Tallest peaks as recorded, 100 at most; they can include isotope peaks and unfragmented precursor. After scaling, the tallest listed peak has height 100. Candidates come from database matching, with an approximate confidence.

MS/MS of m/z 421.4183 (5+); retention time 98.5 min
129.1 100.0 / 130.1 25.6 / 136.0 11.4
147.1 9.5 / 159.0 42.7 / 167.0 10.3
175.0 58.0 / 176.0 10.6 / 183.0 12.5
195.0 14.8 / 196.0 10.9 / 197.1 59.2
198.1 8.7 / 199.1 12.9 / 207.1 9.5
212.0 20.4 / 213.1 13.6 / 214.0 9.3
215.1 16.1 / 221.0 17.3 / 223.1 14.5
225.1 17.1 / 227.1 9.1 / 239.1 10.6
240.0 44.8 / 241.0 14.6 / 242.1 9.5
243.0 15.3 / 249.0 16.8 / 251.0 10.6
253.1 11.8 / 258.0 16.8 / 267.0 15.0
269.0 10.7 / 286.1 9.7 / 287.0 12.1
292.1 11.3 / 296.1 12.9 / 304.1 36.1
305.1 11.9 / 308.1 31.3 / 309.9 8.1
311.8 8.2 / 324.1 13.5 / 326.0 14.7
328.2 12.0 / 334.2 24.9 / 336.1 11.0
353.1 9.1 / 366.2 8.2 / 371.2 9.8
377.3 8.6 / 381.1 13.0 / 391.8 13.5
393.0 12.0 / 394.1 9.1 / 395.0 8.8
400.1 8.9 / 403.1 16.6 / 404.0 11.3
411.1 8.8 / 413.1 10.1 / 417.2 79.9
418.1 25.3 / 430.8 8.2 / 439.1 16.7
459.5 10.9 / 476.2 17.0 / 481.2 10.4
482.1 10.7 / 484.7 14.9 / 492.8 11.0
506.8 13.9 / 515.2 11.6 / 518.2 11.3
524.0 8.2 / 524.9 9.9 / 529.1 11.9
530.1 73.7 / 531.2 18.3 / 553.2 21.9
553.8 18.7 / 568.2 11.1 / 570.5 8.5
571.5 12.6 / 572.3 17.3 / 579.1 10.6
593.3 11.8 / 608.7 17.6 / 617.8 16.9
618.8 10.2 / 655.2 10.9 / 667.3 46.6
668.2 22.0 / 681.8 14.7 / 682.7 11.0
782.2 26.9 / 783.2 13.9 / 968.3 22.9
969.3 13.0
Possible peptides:
- EQLEQLKEHWDHLLER | very strong, 99%
Mods: none; Elemental formula: C93H143N27O29; Theoretical neutral mass: 2102.0545 Da; Error: +0.3 ppm; Backbone bonds with an ion: 11 of 15; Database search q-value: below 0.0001; Neutral mass: 2102.055 Da
Ion assignments: y1 175.0; y2 304.1; y3 417.2; y4 530.1; y5 667.3; y6 782.2; y7 968.3; y8++ 553.2; y9++ 617.8; y10++ 681.8; b2 258.0; b9++ 568.2; y2-H2O 286.1; y2-NH3 287.0; y3-NH3 400.1; b2-H2O 240.0; b3-H2O 353.1; b4-H2O 482.1; W immonium 159.0; y3 M+1 418.1; y4 M+1 531.2; y5 M+1 668.2; y6 M+1 783.2; y7 M+1 969.3

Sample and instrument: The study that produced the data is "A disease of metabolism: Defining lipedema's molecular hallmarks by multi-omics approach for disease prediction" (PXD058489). The specimen is from Homo sapiens. Recorded for this sample: run type: fraction series; material: subcutaneous adipose tissue; fraction: gel slice 1. The digesting enzyme was trypsin. Data were collected on Orbitrap Fusion Lumos. Fragment masses are of low resolution, good to about 0.5 m/z.